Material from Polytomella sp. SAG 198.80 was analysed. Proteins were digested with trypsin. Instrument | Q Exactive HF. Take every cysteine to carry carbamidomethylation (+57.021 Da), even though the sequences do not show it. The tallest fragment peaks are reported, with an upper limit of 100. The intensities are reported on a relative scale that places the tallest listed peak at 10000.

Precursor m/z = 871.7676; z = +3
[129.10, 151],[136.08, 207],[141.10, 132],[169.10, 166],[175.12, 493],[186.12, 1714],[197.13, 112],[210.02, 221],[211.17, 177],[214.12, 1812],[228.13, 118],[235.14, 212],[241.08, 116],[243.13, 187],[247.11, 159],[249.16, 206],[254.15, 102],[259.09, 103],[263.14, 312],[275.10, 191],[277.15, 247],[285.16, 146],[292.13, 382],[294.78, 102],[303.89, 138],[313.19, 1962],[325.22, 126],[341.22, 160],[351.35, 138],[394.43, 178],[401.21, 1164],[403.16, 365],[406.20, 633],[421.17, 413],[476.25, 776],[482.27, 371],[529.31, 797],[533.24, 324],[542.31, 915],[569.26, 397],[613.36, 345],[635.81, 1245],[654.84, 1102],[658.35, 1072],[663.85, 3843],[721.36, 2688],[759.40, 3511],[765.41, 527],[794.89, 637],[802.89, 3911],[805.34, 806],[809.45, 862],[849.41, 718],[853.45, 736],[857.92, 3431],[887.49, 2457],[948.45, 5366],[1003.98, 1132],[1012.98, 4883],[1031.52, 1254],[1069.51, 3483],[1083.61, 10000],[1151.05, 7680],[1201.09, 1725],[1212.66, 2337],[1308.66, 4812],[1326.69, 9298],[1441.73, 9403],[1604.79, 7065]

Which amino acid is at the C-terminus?
Arginine, i.e. R.

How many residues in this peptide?
21 residues in total.

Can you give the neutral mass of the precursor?
Result 2612.281 Da; calc: (m/z − 1.00728) × 3.

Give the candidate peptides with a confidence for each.
NVVYIEYQYN(deam)NEPVKTEKPER (99%)

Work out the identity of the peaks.
136.08,Y immonium
175.12,y1
186.12,a2
197.13,internal-PV
214.12,b2
235.14,internal-VY-CO
243.13,internal-IE
249.16,internal-YI-CO
263.14,internal-VY
277.15,internal-YI
292.13,internal-YQ
313.19,b3
325.22,internal-PVK
401.21,y3
403.16,internal-EYQ-H2O
406.20,internal-YIE
421.17,internal-EYQ
476.25,b4
529.31,y4
542.31,y9²⁺
569.26,internal-YIEY
658.35,y5
663.85,y11²⁺
721.36,y12²⁺
759.40,y6
802.89,y13²⁺
857.92,y14-H2O²⁺
887.49,y7
948.45,y15²⁺
1003.98,y16-H2O²⁺
1012.98,y16²⁺
1069.51,y17²⁺
1083.61,y9
1151.05,y18²⁺
1212.66,y10
1326.69,y11
1441.73,y12
1604.79,y13

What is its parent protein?
Hyaluronan/mRNA-binding protein domain-containing protein (PPAR00522_LOCUS22062, A0A7S0YTW5, Polytomella parva), residues 100 to 120.

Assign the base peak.
Assignment for m/z 1083.61: y9, i.e. the last 9 residues (PVKTEKPER), charge 1+.